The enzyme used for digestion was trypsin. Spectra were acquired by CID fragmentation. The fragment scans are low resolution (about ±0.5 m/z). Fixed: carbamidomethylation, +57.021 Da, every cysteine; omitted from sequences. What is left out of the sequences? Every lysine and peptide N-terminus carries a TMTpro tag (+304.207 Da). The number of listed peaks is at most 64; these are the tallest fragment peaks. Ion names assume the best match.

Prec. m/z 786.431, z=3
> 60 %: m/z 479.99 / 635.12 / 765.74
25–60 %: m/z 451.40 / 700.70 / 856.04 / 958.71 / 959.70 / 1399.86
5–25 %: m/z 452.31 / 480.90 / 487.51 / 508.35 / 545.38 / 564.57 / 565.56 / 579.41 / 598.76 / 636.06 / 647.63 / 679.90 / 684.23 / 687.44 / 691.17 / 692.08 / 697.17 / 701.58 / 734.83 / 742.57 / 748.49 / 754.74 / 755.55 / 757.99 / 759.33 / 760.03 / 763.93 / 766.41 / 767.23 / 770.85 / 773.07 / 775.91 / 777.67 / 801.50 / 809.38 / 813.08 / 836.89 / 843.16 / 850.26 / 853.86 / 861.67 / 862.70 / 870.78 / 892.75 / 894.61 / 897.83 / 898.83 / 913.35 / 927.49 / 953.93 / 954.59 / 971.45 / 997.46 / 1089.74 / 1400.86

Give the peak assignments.
- y1, 451.40
- y1 13C, 452.31
- y6^2, 479.99
- y7^2, 545.38
- y2, 564.57
- b9^2, 635.12
- y9^2, 684.23
- b10^2, 700.70
- y5, 861.67
- b6, 892.75
- b14^2, 897.83
- y6, 958.71
- y6 13C, 959.70
- y7, 1089.74
- b10, 1399.86
- b10 13C, 1400.86

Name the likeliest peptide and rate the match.
DSQVGTVNYMPPEAIK
Reliability: very high